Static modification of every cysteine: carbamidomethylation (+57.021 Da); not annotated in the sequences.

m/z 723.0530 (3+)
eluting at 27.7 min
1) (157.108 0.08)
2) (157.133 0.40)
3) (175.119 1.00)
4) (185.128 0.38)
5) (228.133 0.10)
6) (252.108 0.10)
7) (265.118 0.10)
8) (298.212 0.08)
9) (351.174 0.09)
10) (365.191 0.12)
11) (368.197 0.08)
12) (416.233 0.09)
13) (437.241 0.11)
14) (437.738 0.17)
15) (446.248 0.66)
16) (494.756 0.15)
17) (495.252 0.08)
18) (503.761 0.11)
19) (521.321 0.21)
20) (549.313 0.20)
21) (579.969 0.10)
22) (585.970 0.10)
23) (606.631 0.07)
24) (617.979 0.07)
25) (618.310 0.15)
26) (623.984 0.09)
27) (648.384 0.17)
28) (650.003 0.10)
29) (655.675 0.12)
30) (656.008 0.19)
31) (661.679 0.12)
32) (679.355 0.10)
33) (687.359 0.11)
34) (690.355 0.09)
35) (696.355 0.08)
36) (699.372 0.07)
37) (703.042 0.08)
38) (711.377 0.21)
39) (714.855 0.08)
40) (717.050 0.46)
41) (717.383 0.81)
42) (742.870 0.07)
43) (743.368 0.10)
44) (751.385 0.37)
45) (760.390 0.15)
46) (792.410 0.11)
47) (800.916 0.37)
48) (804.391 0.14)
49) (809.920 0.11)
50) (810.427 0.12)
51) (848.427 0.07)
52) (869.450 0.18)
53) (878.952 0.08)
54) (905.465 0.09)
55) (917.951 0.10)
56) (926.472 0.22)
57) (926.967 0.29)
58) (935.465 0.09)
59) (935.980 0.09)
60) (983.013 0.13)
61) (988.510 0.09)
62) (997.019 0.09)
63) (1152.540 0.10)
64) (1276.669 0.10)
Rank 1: AIINHVQANTVN(+0.98)GRYPSRR
Match probability: 90%
Alternatives: none
Modified residues: deamidation on N12
Molecular formula: C92H151N33O28
Intensity explained: 75%
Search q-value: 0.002
Measured neutral mass: 2166.137 Da
Order not shown by the fragments: N4-H5, A8-V11, G13-R18
Peak labels:
- 175.119: y1+
- 717.383: precursor-NH3+++
- 446.248: y7++
- 717.050: precursor-H2O+++
- 157.133: a2+
- 185.128: b2+
- 751.385: y13-H2O++
- 800.916: y14-H2O++
- 926.967: y16-NH3++
- 926.472: y16-H2O++
- 521.321: a5+
- 549.313: b5+
- 869.450: y15-H2O++
- 437.738: y7-NH3++
- 648.384: b6+
- 760.390: y13++
- 494.756: y8-H2O++
- 983.013: y17-H2O++
- 810.427: y14++ isotope
- 661.679: y17+++
- 365.191: internal-INH
- 437.241: y7-H2O++
- 503.761: y8++
- 687.359: y12-H2O++
- 809.920: y14++
- 1276.669: b12+
- 252.108: internal-NH
- 228.133: internal-IN
- 997.019: b18++
- 623.984: y16+++
- 988.510: y8-H2O+
- 935.465: y16++
- 495.252: y8-NH3++
- 696.355: y12++
- 157.108: y1-H2O+
- 298.212: b3+
- 699.372: y18+++

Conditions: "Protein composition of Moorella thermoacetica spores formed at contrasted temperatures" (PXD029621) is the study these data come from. Source species: Moorella thermoacetica ATCC 39073. The sample was digested using trypsin. Spectra were recorded on Exactive Plus using HCD fragmentation.